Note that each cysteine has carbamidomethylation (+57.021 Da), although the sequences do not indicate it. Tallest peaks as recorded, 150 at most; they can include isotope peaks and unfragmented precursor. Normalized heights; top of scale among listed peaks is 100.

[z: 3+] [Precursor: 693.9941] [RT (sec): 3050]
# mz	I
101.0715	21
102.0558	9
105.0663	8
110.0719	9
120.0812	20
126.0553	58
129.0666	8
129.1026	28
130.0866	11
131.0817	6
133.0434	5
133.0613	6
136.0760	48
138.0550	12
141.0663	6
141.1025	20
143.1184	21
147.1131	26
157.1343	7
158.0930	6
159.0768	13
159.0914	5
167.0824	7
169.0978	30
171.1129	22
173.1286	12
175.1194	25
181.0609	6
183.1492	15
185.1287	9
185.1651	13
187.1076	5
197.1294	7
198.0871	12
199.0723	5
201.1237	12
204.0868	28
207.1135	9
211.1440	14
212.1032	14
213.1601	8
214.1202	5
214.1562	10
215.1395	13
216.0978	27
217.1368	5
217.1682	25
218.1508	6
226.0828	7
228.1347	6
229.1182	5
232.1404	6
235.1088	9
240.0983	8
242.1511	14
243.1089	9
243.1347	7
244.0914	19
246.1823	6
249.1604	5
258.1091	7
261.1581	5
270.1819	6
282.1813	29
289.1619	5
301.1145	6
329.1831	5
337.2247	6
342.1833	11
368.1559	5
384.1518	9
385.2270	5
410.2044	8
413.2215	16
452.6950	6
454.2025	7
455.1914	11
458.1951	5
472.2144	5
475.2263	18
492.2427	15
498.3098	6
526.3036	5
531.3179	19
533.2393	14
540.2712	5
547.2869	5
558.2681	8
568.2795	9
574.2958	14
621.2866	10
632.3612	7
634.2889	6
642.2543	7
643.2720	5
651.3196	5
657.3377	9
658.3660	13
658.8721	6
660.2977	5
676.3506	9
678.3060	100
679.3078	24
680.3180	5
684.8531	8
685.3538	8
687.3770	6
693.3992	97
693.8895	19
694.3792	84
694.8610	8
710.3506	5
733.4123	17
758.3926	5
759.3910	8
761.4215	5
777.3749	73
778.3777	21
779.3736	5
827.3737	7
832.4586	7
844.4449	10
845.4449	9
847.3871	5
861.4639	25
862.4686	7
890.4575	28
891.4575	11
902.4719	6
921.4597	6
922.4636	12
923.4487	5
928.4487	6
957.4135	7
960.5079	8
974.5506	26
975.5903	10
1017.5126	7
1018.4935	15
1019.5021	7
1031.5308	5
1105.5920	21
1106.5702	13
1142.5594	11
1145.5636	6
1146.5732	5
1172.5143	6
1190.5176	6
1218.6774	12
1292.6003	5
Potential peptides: {"GTAGNALM[+15.9949]DGASQLVGEN[+203.0794]R": "40%"}
Neutral mass: 2078.960 Da
Assigned peaks: immonium Q = 101.0715 | immonium E = 102.0558 | a2 = 131.0817 | b2-H2O = 141.0663 | y1-NH3 = 158.0930 | b2 = 159.0768 | y1 = 175.1194 | internal GAS-H2O = 198.0871 | b3-H2O = 212.1032 | internal GAS = 216.0978 | internal AGN = 243.1089 | internal DGA = 244.0914 | internal LVG = 270.1819 | internal SQL = 329.1831 | b5-NH3 = 384.1518 | b6-H2O = 454.2025 | b6-NH3 = 455.1914 | b6 = 472.2144 | y2 = 492.2427 | b7-NH3 = 568.2795 | y3 = 621.2866 | y4-H2O = 660.2977 | y4 = 678.3060 | y4 iso1 = 679.3078 | y5 = 777.3749 | y5 iso1 = 778.3777 | y6 = 890.4575 | y6 iso1 = 891.4575 | b11-H2O = 957.4135 | b13-H2O = 1172.5143 | b13 = 1190.5176

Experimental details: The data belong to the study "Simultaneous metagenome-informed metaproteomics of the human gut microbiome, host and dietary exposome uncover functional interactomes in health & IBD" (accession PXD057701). Species in the dataset: Homo sapiens and Mus musculus. Peptides were produced with trypsin as the protease. Which fragmentation method? HCD.